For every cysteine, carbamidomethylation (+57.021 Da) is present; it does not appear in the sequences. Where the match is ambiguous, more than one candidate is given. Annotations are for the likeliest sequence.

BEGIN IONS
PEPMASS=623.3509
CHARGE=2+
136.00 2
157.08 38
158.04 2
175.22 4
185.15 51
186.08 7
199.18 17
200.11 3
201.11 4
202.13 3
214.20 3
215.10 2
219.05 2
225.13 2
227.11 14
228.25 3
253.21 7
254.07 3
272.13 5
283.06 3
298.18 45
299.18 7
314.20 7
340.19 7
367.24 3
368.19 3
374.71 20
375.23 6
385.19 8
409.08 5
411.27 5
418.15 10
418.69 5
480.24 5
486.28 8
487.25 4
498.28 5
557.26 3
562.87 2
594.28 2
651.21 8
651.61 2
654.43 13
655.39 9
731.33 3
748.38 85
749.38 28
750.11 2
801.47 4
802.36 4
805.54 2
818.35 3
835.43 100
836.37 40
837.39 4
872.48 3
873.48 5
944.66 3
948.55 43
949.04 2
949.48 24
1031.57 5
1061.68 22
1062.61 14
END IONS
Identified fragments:
* 175.22 = y1 +R
* 594.28 = y5
* 748.38 = y7 +PG
* 374.71 = y7^2
* 835.43 = y8 +S
* 418.15 = y8^2
* 948.55 = y9 +I
* 1061.68 = y10 +L
* 185.15 = b2 +AI
* 298.18 = b3 +L
* 411.27 = b4 +I
* 498.28 = b5 +S
* 731.33 = y7-NH3
* 818.35 = y8-NH3
* 157.08 = a2 or y1-H2O
* 136.00 = immonium Y
* 749.38 = y7+i
* 836.37 = y8+i
* 1062.61 = y10+i
Match: AILISPGNAAYR [near certain]
Precursor error: -0.4 ppm | Backbone bonds with an ion: 6 of 11 | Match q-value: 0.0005 | Precursor neutral mass: 1244.687 Da | Stretches of unproven order: A1-I2, P6-G7, N8-Y11

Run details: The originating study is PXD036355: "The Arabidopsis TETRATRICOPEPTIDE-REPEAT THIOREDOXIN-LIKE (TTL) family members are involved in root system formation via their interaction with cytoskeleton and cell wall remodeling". Sample origin: Arabidopsis thaliana. The study examines how TTL3 and related TTL family members in Arabidopsis control lateral root formation, brassinosteroid response and cell wall properties. For proteomics, TTL3-GFP complexes were immunoprecipitated from seedlings and compared with free GFP controls to identify interacting proteins. Sample details: material: seedlings (2-week-old); extract: anti-GFP immunoprecipitate. The protease used was trypsin. Instrument: Orbitrap Fusion. The fragment scans are low resolution (about ±0.5 m/z).